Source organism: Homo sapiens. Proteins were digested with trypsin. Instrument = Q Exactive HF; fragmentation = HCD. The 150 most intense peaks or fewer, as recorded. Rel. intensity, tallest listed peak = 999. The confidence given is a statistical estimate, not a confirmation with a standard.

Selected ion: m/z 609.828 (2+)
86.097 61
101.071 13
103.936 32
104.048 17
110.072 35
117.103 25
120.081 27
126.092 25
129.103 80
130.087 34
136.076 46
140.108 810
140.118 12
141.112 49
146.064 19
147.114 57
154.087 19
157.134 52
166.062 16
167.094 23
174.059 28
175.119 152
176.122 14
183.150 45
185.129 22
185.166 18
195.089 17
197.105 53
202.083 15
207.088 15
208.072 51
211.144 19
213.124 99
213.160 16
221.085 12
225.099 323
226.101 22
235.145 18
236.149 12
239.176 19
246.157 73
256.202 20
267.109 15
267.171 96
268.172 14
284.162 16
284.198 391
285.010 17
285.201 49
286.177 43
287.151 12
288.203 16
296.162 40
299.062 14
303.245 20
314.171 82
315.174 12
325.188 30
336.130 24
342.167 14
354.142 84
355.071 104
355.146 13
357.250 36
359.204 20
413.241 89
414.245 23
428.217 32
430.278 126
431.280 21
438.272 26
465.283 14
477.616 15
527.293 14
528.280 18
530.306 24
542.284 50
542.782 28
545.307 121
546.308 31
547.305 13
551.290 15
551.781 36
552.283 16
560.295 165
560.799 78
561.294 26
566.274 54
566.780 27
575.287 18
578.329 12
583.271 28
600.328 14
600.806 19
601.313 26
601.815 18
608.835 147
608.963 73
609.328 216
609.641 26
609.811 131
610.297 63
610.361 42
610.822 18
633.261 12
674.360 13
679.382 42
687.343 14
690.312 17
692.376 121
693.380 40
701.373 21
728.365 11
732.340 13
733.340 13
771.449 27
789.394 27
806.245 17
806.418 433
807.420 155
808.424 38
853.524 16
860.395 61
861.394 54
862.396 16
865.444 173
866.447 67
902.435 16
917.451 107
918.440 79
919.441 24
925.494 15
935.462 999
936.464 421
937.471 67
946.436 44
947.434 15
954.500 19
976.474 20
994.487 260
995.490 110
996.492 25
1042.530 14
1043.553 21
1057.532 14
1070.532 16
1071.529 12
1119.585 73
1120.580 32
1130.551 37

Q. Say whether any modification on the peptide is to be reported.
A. Yes, the following: propionylation on K2 and propionylation on K7.

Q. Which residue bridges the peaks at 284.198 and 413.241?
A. Delta = 129.043; match: glutamate (E) (residue mass 129.043).

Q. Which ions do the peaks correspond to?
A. y1 +R at 175.12, y2 +A at 246.16, y3 +K[Propionyl] at 430.28, y4 +D at 545.31, y5 +F at 692.38, y6 +N at 806.42, y7 +E at 935.46, y8 +K[Propionyl] at 1119.59, y8++ at 560.30, b2 +VK[Propionyl] at 284.20, b3 +E at 413.24, b5 +NF at 674.36, y4-H2O at 527.29, y4-NH3 at 528.28, y6-NH3 at 789.39, y7-H2O at 917.45, y7-NH3 at 918.44, y8-H2O++ at 551.29, y8-NH3++ at 551.78, b2-NH3 at 267.17, a2 at 256.20, p-NH3++ at 601.31, internal K[Propionyl]E-CO at 286.18, internal K[Propionyl]E-H2O at 296.16, internal K[Propionyl]E at 314.17, internal K[Propionyl]EN at 428.22, internal K[Propionyl]ENF at 575.29, imm. F at 120.08, y1 M+1 at 176.12, b2-NH3 M+1 at 268.17, b2 M+1 at 285.20, internal K[Propionyl]E M+1 at 315.17, b3 M+1 at 414.25, y3 M+1 at 431.28, y4 M+1 at 546.31, y8-NH3++ M+1 at 552.28, y8++ M+1 at 560.80, p-NH3++ M+1 at 601.82, y5 M+1 at 693.38, y6 M+1 at 807.42, y6 M+2 at 808.42, y7-NH3 M+1 at 919.44, y7 M+1 at 936.46, y7 M+2 at 937.47, y8 M+1 at 1120.58

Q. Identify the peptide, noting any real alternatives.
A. VK[Propionyl]ENFDK[Propionyl]AR, probability 0.90

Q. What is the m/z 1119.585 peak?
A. m/z 1119.585, ion y8, the last 8 residues (KENFDKAR), charge 1+.

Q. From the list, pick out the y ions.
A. y1, y2, y3, y4, y5, y6, y7 and y8.

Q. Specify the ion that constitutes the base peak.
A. Ion y7 is the peak at m/z 935.462: the last 7 residues (ENFDKAR), charge 1+.